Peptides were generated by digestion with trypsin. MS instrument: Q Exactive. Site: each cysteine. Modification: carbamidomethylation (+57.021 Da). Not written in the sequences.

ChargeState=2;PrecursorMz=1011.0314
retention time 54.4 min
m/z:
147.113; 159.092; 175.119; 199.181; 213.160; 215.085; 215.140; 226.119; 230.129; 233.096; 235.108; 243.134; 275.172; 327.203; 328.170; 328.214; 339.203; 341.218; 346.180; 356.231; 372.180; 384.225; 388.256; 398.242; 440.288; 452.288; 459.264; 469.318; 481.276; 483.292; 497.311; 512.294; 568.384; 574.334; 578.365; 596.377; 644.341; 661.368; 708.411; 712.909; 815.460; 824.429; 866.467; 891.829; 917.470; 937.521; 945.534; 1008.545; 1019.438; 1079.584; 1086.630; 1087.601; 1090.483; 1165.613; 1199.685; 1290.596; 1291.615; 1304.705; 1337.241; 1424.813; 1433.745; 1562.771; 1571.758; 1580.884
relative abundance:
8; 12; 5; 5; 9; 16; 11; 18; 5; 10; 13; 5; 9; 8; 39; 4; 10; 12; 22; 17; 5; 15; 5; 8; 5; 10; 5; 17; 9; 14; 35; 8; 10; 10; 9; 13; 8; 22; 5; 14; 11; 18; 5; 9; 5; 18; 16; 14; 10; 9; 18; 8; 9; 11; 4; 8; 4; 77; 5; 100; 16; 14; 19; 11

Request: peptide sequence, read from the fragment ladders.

The precursor appears at m/z 1011.0314 with charge 2+; its neutral mass is 2020.048 Da.

y ladder (C-terminus first), start = water + proton (19.018):
y1 147.113: +128.095 = K
y2 275.172: +128.059 = Q
y3 388.256: +113.084 = L/I
y4 574.334: +186.078 = W
y5 661.368: +87.034 = S
y6 824.429: +163.061 = Y
y7 937.521: +113.092 = L/I
y8 1008.545: +71.024 = A
y9 1079.584: +71.039 = A
y11 1304.705: +225.121 = a gap that may be P + Q (this step gives no order)
y12 1433.745: +129.040 = E
y13 1562.771: +129.026 = E
The whole peptide (MH+) lies 458.28 above the last y ion, matching unidentified residues

b series, reading in from the N-terminus, initial value a proton (1.007):
b2 233.096: +232.089 = a gap that may be M + T (this step gives no order)
b3 346.180: +113.084 = L/I
b4 459.264: +113.084 = L/I

So far the sequence reads [232.089]LLEE[225.121]AALYSWLQK, with masses in place of the unread parts. L is written for L/I.

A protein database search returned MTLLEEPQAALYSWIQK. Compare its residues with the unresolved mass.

232.089 = MT (calculated 232.088)
225.121 = PQ (calculated 225.111)
The whole peptide comes to 2020.034 Da, against 2020.048 measured.

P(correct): 0.99
Identified fragments:
y(1): 147.113
y(2): 275.172
y(3): 388.256
y(4): 574.334
y(5): 661.368
y(6): 824.429
y(7): 937.521
y(8): 1008.545
y(9): 1079.584
y(11): 1304.705
y(12): 1433.745
y(13): 1562.771
b(2): 233.096
b(3): 346.180
b(4): 459.264
y(5)-NH3: 644.341
b(2)-H2O: 215.085
b(3)-H2O: 328.170
LEE internal: 372.180
QAAL internal: 384.225
PQAAL internal: 481.276
imm(W): 159.092
Likely also present: IVAGVGVPQISAIANVAEALK/2 at m/z 1010.60, with b(2) 213.160, b(4) 341.218, b(5) 440.288, b(6) 497.311, b(7) 596.377, y(8) 815.460, y(14) 1424.813